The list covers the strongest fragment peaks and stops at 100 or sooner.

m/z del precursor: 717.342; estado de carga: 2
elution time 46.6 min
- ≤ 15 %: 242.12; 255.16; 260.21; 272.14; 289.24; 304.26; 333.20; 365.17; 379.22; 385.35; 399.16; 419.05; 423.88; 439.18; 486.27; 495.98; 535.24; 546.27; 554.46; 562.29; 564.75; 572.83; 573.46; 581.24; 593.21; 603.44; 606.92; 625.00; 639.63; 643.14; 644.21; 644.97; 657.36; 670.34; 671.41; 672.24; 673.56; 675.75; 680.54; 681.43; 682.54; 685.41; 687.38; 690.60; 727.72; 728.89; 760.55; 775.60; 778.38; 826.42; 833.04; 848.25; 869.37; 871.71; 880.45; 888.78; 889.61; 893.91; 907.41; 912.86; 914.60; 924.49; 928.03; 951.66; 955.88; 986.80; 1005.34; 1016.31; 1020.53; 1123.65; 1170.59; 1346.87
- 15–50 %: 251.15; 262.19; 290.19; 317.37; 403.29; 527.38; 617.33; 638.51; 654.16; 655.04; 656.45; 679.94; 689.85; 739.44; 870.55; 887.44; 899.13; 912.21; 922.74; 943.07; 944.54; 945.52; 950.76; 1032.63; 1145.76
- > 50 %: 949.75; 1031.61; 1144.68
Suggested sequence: C(+57.02)ELSGC(+57.02)AEPLGLK
Probability: 99%
Other contenders: none in contention
Modifications: carbamidomethylation on C1 and carbamidomethylation on C6
Chemical formula: C59H100N16O21S2
Explained intensity: 36%
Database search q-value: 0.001
Observed mass: 1432.669 Da
Peptide ends: one end was not made by the enzyme
Order taken from the database: C1-E2, C6-A7, P9-L10, L12-K13
Fragment ions: 260.21 (y2), 262.19 (a2), 272.14 (b2-H2O), 290.19 (b2), 317.37 (y3), 385.35 (b3-H2O), 403.29 (b3), 527.38 (y5), 572.83 (y11++), 656.45 (y6), 778.38 (b7), 870.55 (y8-NH3), 871.71 (y8-NH3 13C), 887.44 (y8), 907.41 (b8), 944.54 (y9), 945.52 (y9 13C), 1031.61 (y10), 1032.63 (y10 13C), 1144.68 (y11), 1145.76 (y11 13C)

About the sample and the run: Organism: Sus scrofa domesticus. For digestion, trypsin was used. The fragmentation method was CID, and the measurements were made on LTQ Orbitrap Velos. MS2 resolution: low (0.5 m/z tolerance).